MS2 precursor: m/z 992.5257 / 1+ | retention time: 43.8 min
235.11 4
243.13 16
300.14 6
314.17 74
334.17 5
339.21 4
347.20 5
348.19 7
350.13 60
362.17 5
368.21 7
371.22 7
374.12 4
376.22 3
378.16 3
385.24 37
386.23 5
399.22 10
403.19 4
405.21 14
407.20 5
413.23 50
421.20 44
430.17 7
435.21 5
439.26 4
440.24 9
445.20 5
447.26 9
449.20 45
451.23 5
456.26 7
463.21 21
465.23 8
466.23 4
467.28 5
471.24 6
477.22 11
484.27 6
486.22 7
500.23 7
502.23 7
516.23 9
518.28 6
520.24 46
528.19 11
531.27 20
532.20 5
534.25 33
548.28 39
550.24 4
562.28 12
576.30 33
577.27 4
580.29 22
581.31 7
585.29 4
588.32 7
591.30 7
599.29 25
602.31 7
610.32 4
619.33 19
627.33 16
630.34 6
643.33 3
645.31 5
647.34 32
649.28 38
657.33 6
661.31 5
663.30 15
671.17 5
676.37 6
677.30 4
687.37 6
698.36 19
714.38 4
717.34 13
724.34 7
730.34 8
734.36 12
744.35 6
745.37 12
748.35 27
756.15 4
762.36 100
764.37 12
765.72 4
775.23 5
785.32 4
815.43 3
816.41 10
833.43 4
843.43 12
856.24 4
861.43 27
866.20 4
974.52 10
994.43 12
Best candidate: IEAVYADVL
Assignment confidence: 0.99
Other candidates: none in contention
Formula: C46H73N9O15
Mass error: -4.2 ppm
Matched intensity: 46%
Cleavages seen: 7 of 8
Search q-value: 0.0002
Protein's organism: Homo sapiens
Measured neutral mass: 991.518 Da
Peak identities: 580.29 [y5] | 243.13 [b2] | 314.17 [b3] | 413.23 [b4] | 576.30 [b5] | 647.34 [b6] | 762.36 [b7] | 861.43 [b8] | 399.22 [y4-H2O] | 562.28 [y5-H2O] | 744.35 [b7-H2O] | 843.43 [b8-H2O] | 385.24 [a4] | 619.33 [a6] | 734.36 [a7] | 833.43 [a8] | 974.52 [prec-H2O] | 334.17 [internal AVY] | 350.13 [internal YAD] | 405.21 [internal AVYA] | 449.20 [internal VYAD] | 463.21 [internal EAVY] | 386.23 [a4+i]

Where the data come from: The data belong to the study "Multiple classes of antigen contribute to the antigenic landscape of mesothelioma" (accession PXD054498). The analysed material came from Homo sapiens. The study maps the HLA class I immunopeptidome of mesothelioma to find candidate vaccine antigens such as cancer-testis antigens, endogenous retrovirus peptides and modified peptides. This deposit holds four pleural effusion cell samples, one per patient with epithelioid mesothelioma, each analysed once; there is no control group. Sample details: material: pleural effusion cells; clinical group: epithelioid malignant pleural mesothelioma; extract: HLA class I peptides (W6/32 immunoprecipitation). No protease digestion was performed before the peptides were measured. Tandem mass spectra were obtained on Bruker Daltonics timsTOF series.